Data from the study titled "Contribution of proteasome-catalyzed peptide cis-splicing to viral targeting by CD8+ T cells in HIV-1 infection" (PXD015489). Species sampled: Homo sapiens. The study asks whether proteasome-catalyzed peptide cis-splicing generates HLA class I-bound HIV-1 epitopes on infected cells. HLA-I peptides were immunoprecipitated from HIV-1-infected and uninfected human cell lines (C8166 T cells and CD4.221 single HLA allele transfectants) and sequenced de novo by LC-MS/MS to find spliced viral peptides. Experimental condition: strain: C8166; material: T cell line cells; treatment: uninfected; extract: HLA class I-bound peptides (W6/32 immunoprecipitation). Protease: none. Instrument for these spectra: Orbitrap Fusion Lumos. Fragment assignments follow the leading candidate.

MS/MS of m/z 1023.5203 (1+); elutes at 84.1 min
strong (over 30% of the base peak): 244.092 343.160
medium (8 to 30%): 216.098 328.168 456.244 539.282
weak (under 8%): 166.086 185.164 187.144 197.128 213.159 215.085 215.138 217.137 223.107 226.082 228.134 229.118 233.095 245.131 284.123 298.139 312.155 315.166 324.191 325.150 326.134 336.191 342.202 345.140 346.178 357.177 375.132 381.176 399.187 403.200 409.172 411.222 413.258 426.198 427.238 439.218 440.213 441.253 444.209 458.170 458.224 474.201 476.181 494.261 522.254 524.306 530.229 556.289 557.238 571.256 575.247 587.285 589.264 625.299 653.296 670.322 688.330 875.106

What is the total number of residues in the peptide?
9 amino acid residues.

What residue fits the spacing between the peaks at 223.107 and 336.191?
Spacing 113.084 -> leucine or isoleucine (L/I), residue mass 113.084.

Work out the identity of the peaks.
y1+ at 166.086, y2+ at 223.107, y3+ at 336.191, b2+ at 244.092, b3+ at 343.160, b4+ at 456.244, b5+ at 587.285, b6+ at 688.330, b4-NH3+ at 439.218, b6-H2O+ at 670.322, a2+ at 216.098, a3+ at 315.166, internal VI-CO at 185.164, internal TI-CO at 187.144, internal TI-H2O at 197.128, internal VI at 213.159, internal MT-H2O at 215.085, internal TI at 215.138, internal IM-CO at 217.137, internal EV at 229.118, internal MT at 233.095, internal IM at 245.131, internal EVI-H2O at 324.191, internal IMT-H2O at 328.168, internal EVI at 342.202, internal IMT at 346.178, internal MTIG at 403.200

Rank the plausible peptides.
{"NEVIMTIGF": "secure"}

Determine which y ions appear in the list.
y1, y2 and y3.